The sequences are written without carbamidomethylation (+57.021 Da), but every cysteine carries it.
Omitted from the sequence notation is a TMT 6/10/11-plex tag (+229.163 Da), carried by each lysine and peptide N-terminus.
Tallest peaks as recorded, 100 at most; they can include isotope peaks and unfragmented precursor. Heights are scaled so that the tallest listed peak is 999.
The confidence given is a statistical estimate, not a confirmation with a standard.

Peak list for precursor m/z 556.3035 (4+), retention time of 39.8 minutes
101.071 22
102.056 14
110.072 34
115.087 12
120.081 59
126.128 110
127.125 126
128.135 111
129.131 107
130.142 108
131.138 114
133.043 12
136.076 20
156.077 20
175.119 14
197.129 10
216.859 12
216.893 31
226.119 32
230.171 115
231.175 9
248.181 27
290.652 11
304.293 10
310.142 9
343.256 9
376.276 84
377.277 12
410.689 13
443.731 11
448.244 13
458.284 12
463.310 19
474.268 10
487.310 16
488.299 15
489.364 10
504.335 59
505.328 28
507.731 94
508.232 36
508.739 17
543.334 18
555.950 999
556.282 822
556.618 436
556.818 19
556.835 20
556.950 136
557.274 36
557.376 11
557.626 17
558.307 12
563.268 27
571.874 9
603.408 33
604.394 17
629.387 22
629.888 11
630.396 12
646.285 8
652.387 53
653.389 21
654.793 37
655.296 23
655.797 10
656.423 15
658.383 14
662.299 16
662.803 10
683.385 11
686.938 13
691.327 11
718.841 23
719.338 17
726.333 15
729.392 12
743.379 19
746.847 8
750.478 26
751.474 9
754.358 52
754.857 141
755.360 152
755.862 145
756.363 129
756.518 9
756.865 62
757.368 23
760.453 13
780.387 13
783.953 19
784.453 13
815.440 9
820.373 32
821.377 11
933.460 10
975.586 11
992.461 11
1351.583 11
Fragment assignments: 376.28 -> y1+ +K, 504.34 -> y2+ +Q, 603.41 -> y3+ +V, 750.48 -> y4+ +F, 975.59 -> y6+ +PQ, 488.30 -> y6++, 448.24 -> b2+ +AM(+15.99), 563.27 -> b3+ +D, 691.33 -> b4+ +Q, 820.37 -> b5+ +E, 933.46 -> b6+ +I, 487.31 -> y2-NH3+, 101.07 -> imm(Q), 102.06 -> imm(E), 120.08 -> imm(F), 230.17 -> tag ion, 126.13 -> reporter ion, 127.13 -> reporter ion, 128.14 -> reporter ion, 129.13 -> reporter ion, 130.14 -> reporter ion, 131.14 -> reporter ion, 231.18 -> tag ion 13C, 377.28 -> y1+ 13C, 821.38 -> b5+ 13C
Peptide call: AM(+15.99)DQEITVNPQFVQK
Est. probability: 99%
Modified residues: oxidation on M2
Precursor mass error: +1.4 ppm
Matched intensity: 23%
Cleavages seen: 10 of 14
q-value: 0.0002
From protein: COP9 signalosome complex subunit 3 (Cops3, Q68FW9)
Taxon: Rattus norvegicus
Precursor neutral mass: 2221.185 Da

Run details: Species of origin: Rattus norvegicus. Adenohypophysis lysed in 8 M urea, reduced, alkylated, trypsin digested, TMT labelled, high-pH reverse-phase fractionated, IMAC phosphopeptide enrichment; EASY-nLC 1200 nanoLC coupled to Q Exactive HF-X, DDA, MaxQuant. The sample: material: adenohypophysis; multiplexed conditions: negative control and GnRH (gonadorelin) treated. Proteolysis was carried out with trypsin. Ion dissociation was performed by HCD.